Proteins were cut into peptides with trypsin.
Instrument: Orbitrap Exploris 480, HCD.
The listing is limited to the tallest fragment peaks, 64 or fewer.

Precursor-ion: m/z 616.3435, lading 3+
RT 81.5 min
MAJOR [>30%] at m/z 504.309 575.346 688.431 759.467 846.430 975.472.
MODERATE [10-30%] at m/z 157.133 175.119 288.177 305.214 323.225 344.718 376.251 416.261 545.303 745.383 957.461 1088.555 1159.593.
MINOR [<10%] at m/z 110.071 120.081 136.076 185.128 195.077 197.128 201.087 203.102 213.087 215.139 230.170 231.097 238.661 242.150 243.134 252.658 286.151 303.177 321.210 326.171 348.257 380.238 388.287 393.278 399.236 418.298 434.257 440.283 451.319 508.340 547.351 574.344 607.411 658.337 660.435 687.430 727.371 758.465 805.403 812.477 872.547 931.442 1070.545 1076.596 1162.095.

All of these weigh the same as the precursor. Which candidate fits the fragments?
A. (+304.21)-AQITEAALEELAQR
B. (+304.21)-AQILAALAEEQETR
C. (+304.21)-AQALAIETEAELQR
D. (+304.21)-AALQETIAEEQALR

(+304.21)-AQALAIETEAELQR, candidate C.

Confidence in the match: 99%
Peaks accounted for:
175.119  y1
303.177  y2
416.261  y3
545.303  y4
745.383  y6
846.430  y7
975.472  y8
1088.555  y9
1159.593  y10
376.251  b1
504.309  b2
575.346  b3
688.431  b4
759.467  b5
872.547  b6
286.151  y2-NH3
399.236  y3-NH3
727.371  y6-H2O
957.461  y8-H2O
1070.545  y9-H2O
348.257  a1
547.351  a3
660.435  a4
157.133  AL-CO internal
185.128  AL internal
201.087  EA internal
203.102  ET-CO internal
213.087  ET-H2O internal
215.139  IE-CO internal
231.097  ET internal
242.150  LQ internal
243.134  IE internal
305.214  intact tag